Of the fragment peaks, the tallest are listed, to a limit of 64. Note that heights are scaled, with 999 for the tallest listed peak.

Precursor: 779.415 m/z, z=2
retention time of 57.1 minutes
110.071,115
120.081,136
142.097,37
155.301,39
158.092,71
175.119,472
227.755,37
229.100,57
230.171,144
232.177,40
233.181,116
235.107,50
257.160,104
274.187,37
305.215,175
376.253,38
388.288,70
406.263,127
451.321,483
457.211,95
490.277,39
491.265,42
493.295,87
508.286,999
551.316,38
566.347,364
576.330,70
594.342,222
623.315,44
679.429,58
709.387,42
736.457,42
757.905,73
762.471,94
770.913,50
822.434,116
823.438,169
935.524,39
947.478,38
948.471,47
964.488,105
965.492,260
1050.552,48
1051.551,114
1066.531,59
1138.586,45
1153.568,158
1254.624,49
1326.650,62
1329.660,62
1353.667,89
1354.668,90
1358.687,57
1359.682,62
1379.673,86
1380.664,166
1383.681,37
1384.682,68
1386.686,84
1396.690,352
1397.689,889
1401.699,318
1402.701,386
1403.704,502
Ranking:
- [TMTpro]-TSTPMIDSFVR (confidence 0.99)
Modifications: a TMTpro tag on the N-terminus
Explained intensity: 37%
Bonds covered: 8 of 10
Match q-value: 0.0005
Protein's organism: Homo sapiens
Specificity: one end was not made by the enzyme
Peak identities: {"y4": 508.286, "y1": 175.119, "a3": 566.347, "b3": 594.342, "whole tag": 305.215, "Imm-F": 120.081, "b1": 406.263, "b5": 822.434, "y8": 964.488, "y2-17": 257.160, "internal-PMID": 457.211, "b2": 493.295, "y1-17": 158.092, "b3-18": 576.330, "prec-17^2+": 770.913, "b7": 1050.552, "y5": 623.315, "y4-17": 491.265, "y4-18": 490.277, "b6": 935.524, "y2": 274.187}

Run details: Origin (species): Homo sapiens. Recorded for this sample: material: cells. Enzymatic digestion was performed using trypsin. Fragmentation was carried out by HCD.